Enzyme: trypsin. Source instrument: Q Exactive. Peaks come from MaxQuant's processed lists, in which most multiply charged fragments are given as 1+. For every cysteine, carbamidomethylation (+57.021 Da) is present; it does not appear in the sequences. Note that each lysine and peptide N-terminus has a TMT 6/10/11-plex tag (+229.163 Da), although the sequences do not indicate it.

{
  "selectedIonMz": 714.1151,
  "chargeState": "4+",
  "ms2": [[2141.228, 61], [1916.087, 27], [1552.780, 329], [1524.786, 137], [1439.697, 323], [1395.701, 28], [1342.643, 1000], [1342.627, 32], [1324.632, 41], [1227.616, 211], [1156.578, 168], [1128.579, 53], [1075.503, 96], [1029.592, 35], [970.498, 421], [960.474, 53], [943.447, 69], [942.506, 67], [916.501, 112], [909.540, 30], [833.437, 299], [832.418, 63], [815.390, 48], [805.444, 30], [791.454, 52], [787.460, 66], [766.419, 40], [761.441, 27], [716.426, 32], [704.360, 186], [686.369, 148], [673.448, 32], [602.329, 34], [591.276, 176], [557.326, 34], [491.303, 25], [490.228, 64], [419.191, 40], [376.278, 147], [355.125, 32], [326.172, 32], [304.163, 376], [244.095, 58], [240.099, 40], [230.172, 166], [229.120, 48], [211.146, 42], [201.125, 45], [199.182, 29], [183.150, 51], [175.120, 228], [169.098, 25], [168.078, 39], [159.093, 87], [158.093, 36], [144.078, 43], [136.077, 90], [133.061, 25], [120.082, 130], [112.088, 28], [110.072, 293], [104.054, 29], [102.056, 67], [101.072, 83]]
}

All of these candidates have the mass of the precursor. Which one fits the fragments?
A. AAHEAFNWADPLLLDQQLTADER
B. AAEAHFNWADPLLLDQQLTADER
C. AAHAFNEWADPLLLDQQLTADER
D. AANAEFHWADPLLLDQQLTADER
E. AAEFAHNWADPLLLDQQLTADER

D
Matches among the b and y ions: 16 for A, 16 for B, 16 for C, 18 for D and 16 for E.

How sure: 99%
Peak labels:
175.120,y1
304.163,y2
419.191,y3
490.228,y4
591.276,y5
704.360,y6
832.418,y7
960.474,y8
1075.503,y9
557.326,b4
686.369,b5
833.437,b6
970.498,b7
1156.578,b8
1227.616,b9
1342.643,b10
1439.697,b11
1552.780,b12
158.093,y1-NH3
815.390,y7-NH3
943.447,y8-NH3
1324.632,b10-H2O
805.444,a6
942.506,a7
1128.579,a8
1524.786,a12
183.150,internal PL-CO
201.125,internal LD-CO
211.146,internal PL
229.120,internal LD
244.095,internal DQ
326.172,internal DPL
101.072,immonium Q
102.056,immonium E
110.072,immonium H
112.088,immonium R-NH3
120.082,immonium F
159.093,immonium W
230.172,intact tag